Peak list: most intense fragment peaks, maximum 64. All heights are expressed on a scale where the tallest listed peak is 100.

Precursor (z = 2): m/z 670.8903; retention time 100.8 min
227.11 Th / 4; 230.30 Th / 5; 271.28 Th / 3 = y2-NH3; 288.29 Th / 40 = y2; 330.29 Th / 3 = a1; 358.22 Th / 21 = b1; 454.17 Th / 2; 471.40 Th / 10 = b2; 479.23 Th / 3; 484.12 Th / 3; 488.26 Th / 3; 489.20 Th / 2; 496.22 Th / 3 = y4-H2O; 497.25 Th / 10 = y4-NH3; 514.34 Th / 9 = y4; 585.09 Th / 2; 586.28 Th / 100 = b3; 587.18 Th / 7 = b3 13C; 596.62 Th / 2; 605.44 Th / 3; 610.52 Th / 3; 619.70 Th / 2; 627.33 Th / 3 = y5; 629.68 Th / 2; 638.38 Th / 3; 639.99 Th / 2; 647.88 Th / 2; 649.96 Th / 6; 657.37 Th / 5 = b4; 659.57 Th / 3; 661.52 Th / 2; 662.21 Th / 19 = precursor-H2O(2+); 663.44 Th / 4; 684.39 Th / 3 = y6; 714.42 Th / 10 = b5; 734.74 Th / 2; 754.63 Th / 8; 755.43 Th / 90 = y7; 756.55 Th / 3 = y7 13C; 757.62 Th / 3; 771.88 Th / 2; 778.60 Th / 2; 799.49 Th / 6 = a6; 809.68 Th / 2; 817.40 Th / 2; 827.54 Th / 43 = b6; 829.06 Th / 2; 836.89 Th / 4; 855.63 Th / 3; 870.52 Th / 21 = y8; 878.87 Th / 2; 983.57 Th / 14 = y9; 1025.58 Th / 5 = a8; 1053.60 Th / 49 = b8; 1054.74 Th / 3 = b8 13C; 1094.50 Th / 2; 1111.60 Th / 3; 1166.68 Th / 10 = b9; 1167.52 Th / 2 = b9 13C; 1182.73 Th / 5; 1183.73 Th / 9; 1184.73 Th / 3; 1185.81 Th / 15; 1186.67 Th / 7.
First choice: [+229.1629]-QLDAGLPELR, firm
Mods: a TMT 6/10/11-plex tag on the N-terminus; Monoisotopic mass: 1339.7663 Da; Precursor error: -0.2 ppm; Matched intensity: 79%; Protein: Phosphoglycerate dehydrogenase (PAPYR_6384, A0ABQ8UHT1)

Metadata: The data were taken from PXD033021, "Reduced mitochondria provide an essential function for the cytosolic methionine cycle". Sample origin: Paratrimastix pyriformis. The study maps the subcellular proteome of the free-living anaerobic flagellate Paratrimastix pyriformis, which has reduced mitochondria, using LOPIT. Differential centrifugation fractions were TMT-labelled, pooled into one multiplex and split into high-pH reversed-phase fractions, to assign proteins to organelles including those of one-carbon folate metabolism. The sample: material: cells; tmt channels: differential centrifugation subcellular fractions (LOPIT). Cleaved with trypsin. MS/MS on Orbitrap Fusion, fragmentation by CID. The fragment scans are low resolution (about ±0.5 m/z).